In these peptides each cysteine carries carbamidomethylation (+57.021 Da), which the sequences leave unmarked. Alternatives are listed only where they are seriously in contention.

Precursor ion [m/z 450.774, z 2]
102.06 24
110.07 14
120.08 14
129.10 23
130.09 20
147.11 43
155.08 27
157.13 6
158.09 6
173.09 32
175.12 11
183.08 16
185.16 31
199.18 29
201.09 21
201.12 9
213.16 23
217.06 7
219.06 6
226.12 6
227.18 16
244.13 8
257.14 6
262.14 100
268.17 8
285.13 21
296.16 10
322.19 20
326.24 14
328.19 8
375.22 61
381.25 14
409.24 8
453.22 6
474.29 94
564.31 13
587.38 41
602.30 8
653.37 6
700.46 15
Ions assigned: 147.11 is y1, 262.14 is y2, 375.22 is y3, 474.29 is y4, 587.38 is y5, 700.46 is y6, 201.09 is b2, 129.10 is y1-H2O, 130.09 is y1-NH3, 244.13 is y2-H2O, 183.08 is b2-H2O, 296.16 is b3-H2O, 409.24 is b4-H2O, 102.06 is a1, 173.09 is a2, 185.16 is internal-IV-CO, 199.18 is internal-LI-CO, 213.16 is internal-IV, 227.18 is internal-LI, 326.24 is internal-LIV, 328.19 is internal-VID
Best match: EALIVIDK
P(correct): 0.99
Modified residues: none
Calculated monoisotopic mass: 899.5328 Da
Order taken from the database: E1-A2

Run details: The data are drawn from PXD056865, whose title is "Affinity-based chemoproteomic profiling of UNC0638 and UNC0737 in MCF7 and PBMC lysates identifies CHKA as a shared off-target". Derived from Homo sapiens. Sample details: strain: MCF7; material: whole cell lysate; extract: affinity pull-down on immobilised UNC0965 (biotinylated UNC0638). Digested with trypsin. Tandem mass spectra were obtained on Q Exactive. The software merged each recognised isotope cluster into one peak at charge 1.